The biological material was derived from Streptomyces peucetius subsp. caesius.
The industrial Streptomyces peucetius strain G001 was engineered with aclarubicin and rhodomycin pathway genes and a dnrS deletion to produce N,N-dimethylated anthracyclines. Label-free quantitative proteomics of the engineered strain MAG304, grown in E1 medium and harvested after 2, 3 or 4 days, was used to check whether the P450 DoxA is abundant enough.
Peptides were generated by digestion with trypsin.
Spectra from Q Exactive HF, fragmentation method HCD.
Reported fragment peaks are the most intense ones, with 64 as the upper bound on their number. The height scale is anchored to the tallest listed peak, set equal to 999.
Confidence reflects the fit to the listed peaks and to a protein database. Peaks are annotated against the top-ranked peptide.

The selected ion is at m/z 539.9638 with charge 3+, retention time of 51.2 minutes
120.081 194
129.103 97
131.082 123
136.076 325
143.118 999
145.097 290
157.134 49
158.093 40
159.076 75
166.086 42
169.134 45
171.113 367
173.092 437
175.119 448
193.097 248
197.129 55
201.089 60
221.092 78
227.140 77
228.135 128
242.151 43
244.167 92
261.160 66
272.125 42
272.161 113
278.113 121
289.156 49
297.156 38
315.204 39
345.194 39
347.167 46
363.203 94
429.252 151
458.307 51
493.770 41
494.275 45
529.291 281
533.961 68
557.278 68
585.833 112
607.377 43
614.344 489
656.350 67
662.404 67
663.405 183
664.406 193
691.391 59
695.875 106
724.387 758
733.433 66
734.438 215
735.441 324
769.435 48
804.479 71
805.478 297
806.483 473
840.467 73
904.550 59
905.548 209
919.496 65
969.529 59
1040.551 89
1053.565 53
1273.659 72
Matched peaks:
immonium Y: 136.076
a2: 143.118
y1-NH3: 158.093
b2: 171.113
internal AE-CO: 173.092
y1: 175.119
internal GY-CO: 193.097
internal AE: 201.089
internal GY: 221.092
b3: 228.135
internal GIA: 242.151
internal AEA: 272.125
internal GYG: 278.113
y3: 347.167
y8 2+: 429.252
y9 2+: 493.770
y9 2+ M+1: 494.275
y10 2+: 529.291
p-H2O 3+: 533.961
y5-NH3: 557.278
y11 2+: 585.833
y12 2+: 614.344
y6-NH3: 656.350
y13 2+: 695.875
y14 2+: 724.387
y7-NH3: 769.435
y8-NH3: 840.467
y10-NH3: 1040.551
Candidate sequences: {"GIGYGIAEALVARGDR": "secure"}
Chemical formula: C70H116N22O22
Theoretical neutral mass: 1616.8635 Da
Intensity explained: 58%
Backbone bonds with an ion: 9 of 15
Taxon: Streptomyces peucetius
Neutral mass: 1616.870 Da
Order taken from the database: G1-I2, A9-R13, G14-D15